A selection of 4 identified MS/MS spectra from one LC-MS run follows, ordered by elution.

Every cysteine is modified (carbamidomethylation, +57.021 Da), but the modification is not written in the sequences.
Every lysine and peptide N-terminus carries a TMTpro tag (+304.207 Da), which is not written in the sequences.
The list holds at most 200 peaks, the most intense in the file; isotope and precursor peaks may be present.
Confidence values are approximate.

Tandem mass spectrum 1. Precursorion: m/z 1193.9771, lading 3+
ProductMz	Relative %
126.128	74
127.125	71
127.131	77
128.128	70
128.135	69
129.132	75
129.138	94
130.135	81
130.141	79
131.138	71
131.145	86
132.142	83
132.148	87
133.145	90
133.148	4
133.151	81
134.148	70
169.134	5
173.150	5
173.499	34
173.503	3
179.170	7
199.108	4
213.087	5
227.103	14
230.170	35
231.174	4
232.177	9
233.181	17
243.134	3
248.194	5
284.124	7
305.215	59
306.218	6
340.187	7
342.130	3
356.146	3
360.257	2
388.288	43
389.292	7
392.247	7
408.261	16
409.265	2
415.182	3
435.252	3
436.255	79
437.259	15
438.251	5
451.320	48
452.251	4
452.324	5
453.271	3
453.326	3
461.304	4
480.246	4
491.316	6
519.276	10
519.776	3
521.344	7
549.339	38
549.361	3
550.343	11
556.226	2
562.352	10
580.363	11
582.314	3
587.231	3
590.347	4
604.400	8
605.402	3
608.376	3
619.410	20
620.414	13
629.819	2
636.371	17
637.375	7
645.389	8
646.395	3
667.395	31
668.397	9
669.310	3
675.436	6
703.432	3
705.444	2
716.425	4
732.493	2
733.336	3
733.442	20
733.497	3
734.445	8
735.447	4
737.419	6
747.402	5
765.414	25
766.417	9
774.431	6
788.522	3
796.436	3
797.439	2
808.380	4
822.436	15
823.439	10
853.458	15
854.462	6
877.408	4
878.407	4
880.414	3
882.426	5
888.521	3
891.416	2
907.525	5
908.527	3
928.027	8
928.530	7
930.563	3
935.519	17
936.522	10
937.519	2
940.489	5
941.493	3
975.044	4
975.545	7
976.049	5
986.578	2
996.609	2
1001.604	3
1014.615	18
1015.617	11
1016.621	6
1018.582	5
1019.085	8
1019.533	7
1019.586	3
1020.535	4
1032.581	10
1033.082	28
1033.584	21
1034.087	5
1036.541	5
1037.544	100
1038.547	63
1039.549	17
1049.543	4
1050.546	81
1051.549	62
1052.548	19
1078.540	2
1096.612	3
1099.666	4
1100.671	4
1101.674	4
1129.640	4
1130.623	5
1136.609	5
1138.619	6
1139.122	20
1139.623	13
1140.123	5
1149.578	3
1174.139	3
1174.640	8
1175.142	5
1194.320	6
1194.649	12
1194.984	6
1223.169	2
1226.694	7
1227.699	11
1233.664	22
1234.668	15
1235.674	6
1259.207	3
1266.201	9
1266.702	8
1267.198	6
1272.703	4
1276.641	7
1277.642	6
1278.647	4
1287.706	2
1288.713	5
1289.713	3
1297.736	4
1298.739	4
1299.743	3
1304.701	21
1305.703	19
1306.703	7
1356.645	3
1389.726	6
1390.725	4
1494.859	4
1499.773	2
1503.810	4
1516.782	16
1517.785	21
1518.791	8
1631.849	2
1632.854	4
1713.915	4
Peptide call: MISEGLDPELLEKPDAPVPSGESEK [0.99]
Bonds covered: 21 of 24; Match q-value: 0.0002; Taxon: Rattus norvegicus
Annotation:
tag reporter: 126.128
tag reporter: 127.125
tag reporter: 127.131
tag reporter: 128.128
tag reporter: 128.135
tag reporter: 129.132
tag reporter: 129.138
tag reporter: 130.135
tag reporter: 130.141
tag reporter: 131.138
tag reporter: 131.145
tag reporter: 132.142
tag reporter: 132.148
tag reporter: 133.145
tag reporter: 133.148
tag reporter: 133.151
tag reporter: 134.148
internal PE-CO: 199.108
internal DP: 213.087
internal PE: 227.103
internal EL: 243.134
internal PDA: 284.124
intact tag: 305.215
intact tag iso1: 306.218
internal PEL: 340.187
internal DPE: 342.130
a_1: 408.261
a_1 iso1: 409.265
internal EGLD: 415.182
b_1: 436.255
b_1 iso1: 437.259
y_1: 451.320
y_1 iso1: 452.324
internal PELL: 453.271
internal PDAPV: 480.246
y_7++: 519.276
y_7++ iso1: 519.776
a_2: 521.344
b_2: 549.339
b_2 iso1: 550.343
y_2-H2O: 562.352
y_2: 580.363
internal PELLE: 582.314
internal PSGESE: 587.231
a_3: 608.376
b_3: 636.371
b_3 iso1: 637.375
internal KPD: 645.389
internal KPD iso1: 646.395
y_3: 667.395
y_3 iso1: 668.397
internal LEK: 675.436
internal KPDA: 716.425
a_4: 737.419
b_4-H2O: 747.402
b_4: 765.414
b_4 iso1: 766.417
internal EKPD: 774.431
internal LLEK: 788.522
y_4: 796.436
y_4 iso1: 797.439
b_5: 822.436
b_5 iso1: 823.439
y_5: 853.458
y_5 iso1: 854.462
a_6: 907.525
a_6 iso1: 908.527
b_6: 935.519
b_6 iso1: 936.522
b_6 iso2: 937.519
y_6: 940.489
y_6 iso1: 941.493
y_13++: 975.044
y_13++ iso1: 975.545
y_13++ iso2: 976.049
internal PELLEK: 1014.615
internal PELLEK iso1: 1015.617
internal PELLEK iso2: 1016.621
y_7-H2O: 1019.533
y_7-H2O iso1: 1020.535
b_13++: 1032.581
y_7: 1037.544
y_7 iso1: 1038.547
y_7 iso2: 1039.549
b_7: 1050.546
b_7 iso1: 1051.549
b_7 iso2: 1052.548
y_8: 1136.609
b_15++: 1138.619
b_16++: 1174.139
b_16++ iso1: 1174.640
b_16++ iso2: 1175.142
y_9: 1233.664
y_9 iso1: 1234.668
y_9 iso2: 1235.674
b_9: 1276.641
b_9 iso1: 1277.642
b_9 iso2: 1278.647
y_10: 1304.701
y_10 iso1: 1305.703
y_10 iso2: 1306.703
b_10: 1389.726
b_10 iso1: 1390.725
y_12: 1516.782
y_12 iso1: 1517.785
y_12 iso2: 1518.791
b_12: 1631.849
b_12 iso1: 1632.854

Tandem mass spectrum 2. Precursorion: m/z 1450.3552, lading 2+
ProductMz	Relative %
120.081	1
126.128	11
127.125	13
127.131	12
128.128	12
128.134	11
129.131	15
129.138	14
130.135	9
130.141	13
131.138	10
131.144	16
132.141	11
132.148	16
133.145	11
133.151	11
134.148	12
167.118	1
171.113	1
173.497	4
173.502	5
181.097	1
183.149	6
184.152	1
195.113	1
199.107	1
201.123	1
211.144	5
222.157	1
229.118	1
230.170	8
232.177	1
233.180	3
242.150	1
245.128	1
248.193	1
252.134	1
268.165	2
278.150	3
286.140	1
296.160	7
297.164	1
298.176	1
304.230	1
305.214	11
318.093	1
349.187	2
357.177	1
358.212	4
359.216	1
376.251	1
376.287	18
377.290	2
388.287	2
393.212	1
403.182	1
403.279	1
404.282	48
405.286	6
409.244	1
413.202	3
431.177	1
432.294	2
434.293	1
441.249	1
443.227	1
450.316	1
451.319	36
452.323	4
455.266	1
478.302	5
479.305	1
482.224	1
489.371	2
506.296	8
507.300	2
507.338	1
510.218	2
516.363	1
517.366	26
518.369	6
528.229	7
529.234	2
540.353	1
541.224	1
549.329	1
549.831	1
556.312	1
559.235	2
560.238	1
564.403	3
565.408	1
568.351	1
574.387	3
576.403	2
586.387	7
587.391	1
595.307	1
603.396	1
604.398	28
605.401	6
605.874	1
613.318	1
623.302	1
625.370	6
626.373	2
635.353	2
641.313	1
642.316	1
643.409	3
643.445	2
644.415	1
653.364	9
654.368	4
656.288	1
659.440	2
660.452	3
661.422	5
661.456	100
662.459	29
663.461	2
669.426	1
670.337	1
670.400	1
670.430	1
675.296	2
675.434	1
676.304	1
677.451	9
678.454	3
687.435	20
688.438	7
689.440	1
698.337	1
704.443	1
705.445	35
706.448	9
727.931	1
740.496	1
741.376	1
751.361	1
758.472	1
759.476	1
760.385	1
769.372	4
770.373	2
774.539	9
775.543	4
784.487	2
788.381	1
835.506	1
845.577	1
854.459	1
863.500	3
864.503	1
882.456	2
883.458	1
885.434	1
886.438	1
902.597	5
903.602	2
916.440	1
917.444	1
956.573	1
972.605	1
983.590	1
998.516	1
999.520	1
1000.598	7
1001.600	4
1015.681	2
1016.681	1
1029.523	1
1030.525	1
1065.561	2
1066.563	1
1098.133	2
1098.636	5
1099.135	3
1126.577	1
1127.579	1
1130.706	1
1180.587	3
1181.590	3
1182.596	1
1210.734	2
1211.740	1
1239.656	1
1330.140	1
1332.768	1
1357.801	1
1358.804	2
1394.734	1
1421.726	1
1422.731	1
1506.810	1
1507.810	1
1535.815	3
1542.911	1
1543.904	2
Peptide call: VISTPPTPIFPISDDIGAIPIK [0.98]
Bonds covered: 16 of 21; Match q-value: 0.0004; Taxon: Rattus norvegicus
Annotation:
imm(F): 120.081
tag reporter: 126.128
tag reporter: 127.125
tag reporter: 127.131
tag reporter: 128.128
tag reporter: 128.134
tag reporter: 129.131
tag reporter: 129.138
tag reporter: 130.135
tag reporter: 130.141
tag reporter: 131.138
tag reporter: 131.144
tag reporter: 132.141
tag reporter: 132.148
tag reporter: 133.145
tag reporter: 133.151
tag reporter: 134.148
internal PP-CO: 167.118
internal IG: 171.113
internal TP-H2O: 181.097
internal PI-CO: 183.149
internal PI-CO iso1: 184.152
internal PP: 195.113
internal TP: 199.107
internal IS: 201.123
internal PI: 211.144
internal DI: 229.118
internal IGA: 242.150
internal FP: 245.128
internal TPP-H2O: 278.150
internal STP: 286.140
internal TPP: 296.160
internal TPP iso1: 297.164
internal PIS: 298.176
intact tag: 305.214
internal SDD: 318.093
internal DIGA: 357.177
internal PIF: 358.212
internal PIF iso1: 359.216
a_1: 376.287
a_1 iso1: 377.290
internal PPTP: 393.212
b_1: 404.282
b_1 iso1: 405.286
internal PTPI: 409.244
internal PISD: 413.202
internal ISDD: 431.177
y_1-NH3: 434.293
y_1: 451.319
y_1 iso1: 452.323
internal PIFP: 455.266
a_2: 489.371
internal PPTPI: 506.296
internal PPTPI iso1: 507.300
b_2: 517.366
b_2 iso1: 518.369
internal PISDD: 528.229
internal PISDD iso1: 529.234
internal PTPIF: 556.312
y_2: 564.403
y_2 iso1: 565.408
internal PIFPI: 568.351
a_3: 576.403
b_3-H2O: 586.387
b_3-H2O iso1: 587.391
b_3: 604.398
b_3 iso1: 605.401
internal PISDDI: 641.313
y_3-H2O: 643.445
internal PPTPIF: 653.364
internal PPTPIF iso1: 654.368
y_3: 661.456
y_3 iso1: 662.459
y_3 iso2: 663.461
a_4: 677.451
a_4 iso1: 678.454
b_4-H2O: 687.435
b_4-H2O iso1: 688.438
b_4-H2O iso2: 689.440
b_4: 705.445
b_4 iso1: 706.448
y_4: 774.539
y_4 iso1: 775.543
b_5-H2O: 784.487
y_5: 845.577
y_6: 902.597
y_6 iso1: 903.602
a_7: 972.605
b_7: 1000.598
b_7 iso1: 1001.600
y_7: 1015.681
y_7 iso1: 1016.681
y_18++: 1098.133
y_8: 1130.706
b_9: 1210.734
b_9 iso1: 1211.740
y_10: 1332.768
b_10: 1357.801
b_10 iso1: 1358.804
y_12: 1542.911
y_12 iso1: 1543.904

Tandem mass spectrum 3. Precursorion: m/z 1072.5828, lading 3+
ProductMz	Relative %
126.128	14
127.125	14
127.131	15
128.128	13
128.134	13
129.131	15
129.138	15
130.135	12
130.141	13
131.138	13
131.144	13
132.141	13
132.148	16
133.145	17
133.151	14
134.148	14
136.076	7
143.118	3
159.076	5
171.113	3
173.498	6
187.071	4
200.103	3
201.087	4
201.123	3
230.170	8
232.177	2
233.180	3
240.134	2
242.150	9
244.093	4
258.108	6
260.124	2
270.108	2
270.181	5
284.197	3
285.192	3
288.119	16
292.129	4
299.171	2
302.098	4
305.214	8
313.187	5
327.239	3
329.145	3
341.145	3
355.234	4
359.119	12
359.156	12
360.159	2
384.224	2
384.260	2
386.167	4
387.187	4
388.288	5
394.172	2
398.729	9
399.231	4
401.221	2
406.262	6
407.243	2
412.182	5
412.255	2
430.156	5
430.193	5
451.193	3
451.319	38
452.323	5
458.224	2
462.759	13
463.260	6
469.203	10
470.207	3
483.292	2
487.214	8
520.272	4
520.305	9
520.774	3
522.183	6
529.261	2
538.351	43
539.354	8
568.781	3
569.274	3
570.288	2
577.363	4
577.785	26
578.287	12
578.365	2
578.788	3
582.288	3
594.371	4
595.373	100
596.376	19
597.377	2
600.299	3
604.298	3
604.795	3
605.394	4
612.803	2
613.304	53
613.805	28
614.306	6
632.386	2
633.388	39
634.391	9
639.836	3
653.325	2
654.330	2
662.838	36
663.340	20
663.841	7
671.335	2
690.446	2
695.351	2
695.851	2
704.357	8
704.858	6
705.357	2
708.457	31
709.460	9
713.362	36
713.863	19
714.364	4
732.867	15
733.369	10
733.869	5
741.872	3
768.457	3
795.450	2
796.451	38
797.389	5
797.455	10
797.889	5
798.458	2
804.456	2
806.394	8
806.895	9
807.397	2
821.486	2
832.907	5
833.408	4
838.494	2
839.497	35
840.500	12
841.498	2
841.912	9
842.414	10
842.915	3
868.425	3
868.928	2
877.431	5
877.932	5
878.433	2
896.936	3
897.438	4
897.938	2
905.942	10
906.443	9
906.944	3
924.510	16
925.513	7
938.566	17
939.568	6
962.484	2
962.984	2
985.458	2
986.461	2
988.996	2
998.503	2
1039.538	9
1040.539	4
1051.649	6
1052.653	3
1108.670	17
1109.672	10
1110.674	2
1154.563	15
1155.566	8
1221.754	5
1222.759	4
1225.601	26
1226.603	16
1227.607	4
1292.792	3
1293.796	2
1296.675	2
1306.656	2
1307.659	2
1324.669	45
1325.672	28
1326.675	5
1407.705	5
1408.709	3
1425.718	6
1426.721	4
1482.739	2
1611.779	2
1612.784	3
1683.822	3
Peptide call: TNLYQDDAVTGEAAGLALGLVMLGSK [0.99]
Bonds covered: 22 of 25; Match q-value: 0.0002; Taxon: Rattus norvegicus
Annotation:
tag reporter: 126.128
tag reporter: 127.125
tag reporter: 127.131
tag reporter: 128.128
tag reporter: 128.134
tag reporter: 129.131
tag reporter: 129.138
tag reporter: 130.135
tag reporter: 130.141
tag reporter: 131.138
tag reporter: 131.144
tag reporter: 132.141
tag reporter: 132.148
tag reporter: 133.145
tag reporter: 133.151
tag reporter: 134.148
imm(Y): 136.076
internal AV-CO: 143.118
internal TG: 159.076
internal AV: 171.113
internal DA: 187.071
internal AAG: 200.103
internal EA: 201.087
internal VT: 201.123
internal AGL: 242.150
internal QD: 244.093
internal GEA: 258.108
internal TGE-H2O: 270.108
internal GLV: 270.181
internal LGL: 284.197
internal TGE: 288.119
internal YQ: 292.129
internal DDA: 302.098
intact tag: 305.214
internal AAGL: 313.187
internal GEAA: 329.145
internal GLAL: 355.234
internal QDD: 359.119
internal TGEA: 359.156
internal TGEA iso1: 360.159
internal DAVT: 387.187
internal GLVM: 401.221
b_1: 406.262
internal QDDA: 430.156
y_1: 451.319
y_1 iso1: 452.323
b_2: 520.305
internal YQDD: 522.183
y_2: 538.351
y_2 iso1: 539.354
y_3-H2O: 577.363
y_3-H2O iso1: 578.365
y_3: 595.373
y_3 iso1: 596.376
y_3 iso2: 597.377
a_3: 605.394
b_3: 633.388
b_3 iso1: 634.391
y_4-H2O: 690.446
y_4: 708.457
y_4 iso1: 709.460
a_4: 768.457
b_4: 796.451
b_4 iso1: 797.455
b_4 iso2: 798.458
y_5-H2O: 821.486
y_5: 839.497
y_5 iso1: 840.500
y_5 iso2: 841.498
b_5: 924.510
b_5 iso1: 925.513
y_6: 938.566
y_6 iso1: 939.568
b_6: 1039.538
b_6 iso1: 1040.539
y_7: 1051.649
y_7 iso1: 1052.653
y_8: 1108.670
y_8 iso1: 1109.672
y_8 iso2: 1110.674
b_7: 1154.563
b_7 iso1: 1155.566
y_9: 1221.754
y_9 iso1: 1222.759
b_8: 1225.601
b_8 iso1: 1226.603
b_8 iso2: 1227.607
y_10: 1292.792
y_10 iso1: 1293.796
a_9: 1296.675
b_9-H2O: 1306.656
b_9-H2O iso1: 1307.659
b_9: 1324.669
b_9 iso1: 1325.672
b_9 iso2: 1326.675
b_10-H2O: 1407.705
b_10-H2O iso1: 1408.709
b_10: 1425.718
b_10 iso1: 1426.721
b_11: 1482.739
b_12: 1611.779
b_12 iso1: 1612.784

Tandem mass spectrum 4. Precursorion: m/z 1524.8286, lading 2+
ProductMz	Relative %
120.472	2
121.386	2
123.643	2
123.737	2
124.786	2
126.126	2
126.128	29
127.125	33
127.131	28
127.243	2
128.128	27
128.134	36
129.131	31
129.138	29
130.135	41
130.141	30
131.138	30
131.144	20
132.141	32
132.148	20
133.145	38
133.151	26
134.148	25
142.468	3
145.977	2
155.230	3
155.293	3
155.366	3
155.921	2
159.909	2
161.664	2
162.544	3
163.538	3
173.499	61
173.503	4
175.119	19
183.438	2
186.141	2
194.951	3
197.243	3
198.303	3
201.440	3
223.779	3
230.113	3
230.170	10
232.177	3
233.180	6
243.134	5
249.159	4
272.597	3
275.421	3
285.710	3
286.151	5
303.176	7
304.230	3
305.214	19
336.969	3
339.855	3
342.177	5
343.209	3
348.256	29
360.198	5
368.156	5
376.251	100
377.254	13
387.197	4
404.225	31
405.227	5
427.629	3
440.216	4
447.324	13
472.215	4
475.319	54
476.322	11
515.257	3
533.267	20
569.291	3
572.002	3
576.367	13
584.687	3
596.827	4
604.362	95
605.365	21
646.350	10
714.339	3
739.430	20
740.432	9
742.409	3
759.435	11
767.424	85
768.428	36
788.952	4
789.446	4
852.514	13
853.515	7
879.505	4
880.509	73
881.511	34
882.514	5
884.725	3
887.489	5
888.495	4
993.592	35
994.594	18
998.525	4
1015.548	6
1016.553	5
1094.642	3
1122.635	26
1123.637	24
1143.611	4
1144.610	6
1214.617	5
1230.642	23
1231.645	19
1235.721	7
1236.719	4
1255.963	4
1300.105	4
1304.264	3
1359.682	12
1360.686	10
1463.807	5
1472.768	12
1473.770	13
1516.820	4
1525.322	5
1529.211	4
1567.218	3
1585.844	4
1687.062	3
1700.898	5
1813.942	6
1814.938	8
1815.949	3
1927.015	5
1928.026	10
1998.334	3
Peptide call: AVEYLLELNNIIESQQQLLETQR [0.99]
Bonds covered: 21 of 22; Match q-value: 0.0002; Taxon: Rattus norvegicus
Annotation:
tag reporter: 126.126
tag reporter: 126.128
tag reporter: 127.125
tag reporter: 127.131
tag reporter: 128.128
tag reporter: 128.134
tag reporter: 129.131
tag reporter: 129.138
tag reporter: 130.135
tag reporter: 130.141
tag reporter: 131.138
tag reporter: 131.144
tag reporter: 132.141
tag reporter: 132.148
tag reporter: 133.145
tag reporter: 133.151
tag reporter: 134.148
y_1: 175.119
internal TQ: 230.113
internal LE: 243.134
y_2-NH3: 286.151
y_2: 303.176
intact tag: 305.214
internal LNN: 342.177
a_1: 348.256
b_1: 376.251
b_1 iso1: 377.254
y_3-NH3: 387.197
y_3: 404.225
y_3 iso1: 405.227
a_2: 447.324
internal SQQQ: 472.215
b_2: 475.319
b_2 iso1: 476.322
y_4-H2O: 515.257
y_4: 533.267
a_3: 576.367
b_3: 604.362
b_3 iso1: 605.365
y_5: 646.350
a_4: 739.430
a_4 iso1: 740.432
y_6-NH3: 742.409
y_6: 759.435
b_4: 767.424
b_4 iso1: 768.428
a_5: 852.514
a_5 iso1: 853.515
b_5: 880.509
b_5 iso1: 881.511
b_5 iso2: 882.514
y_7: 887.489
y_7 iso1: 888.495
b_6: 993.592
b_6 iso1: 994.594
y_8-NH3: 998.525
y_8: 1015.548
y_8 iso1: 1016.553
a_7: 1094.642
b_7: 1122.635
b_7 iso1: 1123.637
y_9: 1143.611
y_10: 1230.642
y_10 iso1: 1231.645
b_8: 1235.721
b_8 iso1: 1236.719
y_11: 1359.682
y_11 iso1: 1360.686
b_10: 1463.807
y_12: 1472.768
y_12 iso1: 1473.770
y_13: 1585.844
y_15: 1813.942
y_15 iso1: 1814.938
y_15 iso2: 1815.949
y_16: 1927.015
y_16 iso1: 1928.026

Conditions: Sample origin: Rattus norvegicus. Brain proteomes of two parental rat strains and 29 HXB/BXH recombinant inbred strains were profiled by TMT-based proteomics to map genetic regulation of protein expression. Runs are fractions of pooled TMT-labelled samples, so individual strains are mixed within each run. Recorded for this sample: material: whole brain. The digestion used trypsin. MS/MS on Orbitrap Fusion, fragmentation by HCD.